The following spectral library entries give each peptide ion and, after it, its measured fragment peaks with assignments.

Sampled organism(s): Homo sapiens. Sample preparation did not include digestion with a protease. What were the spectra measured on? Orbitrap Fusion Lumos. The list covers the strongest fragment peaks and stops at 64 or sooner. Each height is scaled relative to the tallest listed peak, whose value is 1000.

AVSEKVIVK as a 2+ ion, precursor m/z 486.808
-----
104.071   16
122.081   21
129.102   172 y1-H2O
130.086   40 y1-NH3
136.075   11
143.118   219 a2
147.113   100 y1
161.002   239
171.113   98 b2
185.164   35
200.139   13
213.160   18
218.150   23
219.010   56
221.005   120
226.154   19
246.181   28 y2
254.988   32
258.144   14 b3
314.991   1000
348.974   19
359.263   20 y3
366.227   12
408.978   555
426.236   11
437.227   12
440.322   14 y4-H2O
444.244   28 int(VSEK)
458.332   16 y4
557.329   54
568.355   11
586.429   42 y5
614.350   53 b6
628.402   11
637.378   11
655.384   30
656.395   78
715.472   37 y6
726.462   26
727.429   57 b7
754.456   50
760.455   106
784.491   14 y7-H2O
797.499   22
802.502   777 y7
825.494   31
826.499   77 b8
883.562   11 y8-H2O
901.567   132 y8
937.568   17
954.602   38
972.605   1000 precursor
-----
Chance of being right: 99%

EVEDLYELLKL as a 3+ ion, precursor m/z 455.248
-----
129.102   374
130.050   481
130.087   237
142.084   45
147.112   380
178.151   113
185.155   43
197.127   49
199.180   109
201.122   64 a2
217.998   43
218.220   42
227.175   140
227.958   47
229.117   55 b2
243.686   69 y4^2
260.196   404 y2
270.318   46
283.066   48
308.141   51
308.299   52
317.100   68
327.121   58
335.115   61
335.243   58
335.432   48
340.259   58
345.095   128
345.132   61
363.106   195
373.090   108
373.126   106
373.279   284 y3
373.711   61
391.101   353
391.136   109
399.245   65
399.867   52
401.122   97
409.110   67
419.096   51
419.132   128
437.108   74
437.143   97
439.692   91
473.811   59
486.365   384 y4
599.446   67
626.628   60
636.248   137
702.254   99
714.475   90
749.329   231 b6
765.289   204
815.339   95
858.026   73
862.414   131
878.372   242 b7
975.500   84
991.458   151 b8
1024.630   108
1024.776   110
1106.576   147
1234.686   1000 y10
-----
Chance of being right: 95%

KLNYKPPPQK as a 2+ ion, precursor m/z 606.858
-----
129.102   53 y1-H2O
147.112   11 y1
372.223   14 y3
469.275   19 y4
559.271   17
566.328   101 y5
597.852   23 precursor-H2O^2
647.387   40 b5
694.423   20 y6
823.412   17
857.486   20 y7
971.528   94 y8
1066.601   43 b9
1084.615   117 y9
1147.575   22
1195.684   82
1212.708   1000 precursor
-----
Chance of being right: 99%